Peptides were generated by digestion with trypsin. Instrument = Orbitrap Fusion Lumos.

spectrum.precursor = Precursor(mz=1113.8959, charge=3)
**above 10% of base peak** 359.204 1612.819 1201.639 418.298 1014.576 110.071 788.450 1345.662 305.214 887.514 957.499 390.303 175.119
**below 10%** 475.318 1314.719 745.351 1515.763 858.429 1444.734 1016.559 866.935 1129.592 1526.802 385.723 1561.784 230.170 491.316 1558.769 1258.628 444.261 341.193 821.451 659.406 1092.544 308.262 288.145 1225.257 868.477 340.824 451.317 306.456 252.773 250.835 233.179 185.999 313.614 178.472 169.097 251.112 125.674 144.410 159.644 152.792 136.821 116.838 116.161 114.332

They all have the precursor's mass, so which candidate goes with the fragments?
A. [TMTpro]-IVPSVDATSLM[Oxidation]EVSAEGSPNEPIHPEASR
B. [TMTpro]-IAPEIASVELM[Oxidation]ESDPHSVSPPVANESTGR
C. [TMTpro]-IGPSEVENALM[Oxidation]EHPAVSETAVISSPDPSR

[TMTpro]-IGPSEVENALM[Oxidation]EHPAVSETAVISSPDPSR, candidate C.

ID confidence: confident, 99%
Fragment matches:
| m/z | ion |
|---|---|
| 359.204 | y3 |
| 1612.819 | y16 |
| 1201.639 | b9 |
| 418.298 | b1 |
| 110.071 | immonium H |
| 788.450 | b5 |
| 1345.662 | y13 |
| 305.214 | tag ion |
| 887.514 | b6 |
| 957.499 | y9 |
| 390.303 | a1 |
| 175.119 | y1 |
| 475.318 | b2 |
| 1314.719 | b10 |
| 745.351 | y7 |
| 1515.763 | y15 |
| 858.429 | y8 |
| 1444.734 | y14 |
| 1016.559 | b7 |
| 866.935 | y17-NH3(2+) |
| 1129.592 | y11 |
| 1526.802 | b12-CH4SO |
| 1258.628 | y12 |
| 341.193 | y3-H2O |
| 659.406 | b4 |
| 169.097 | PA internal |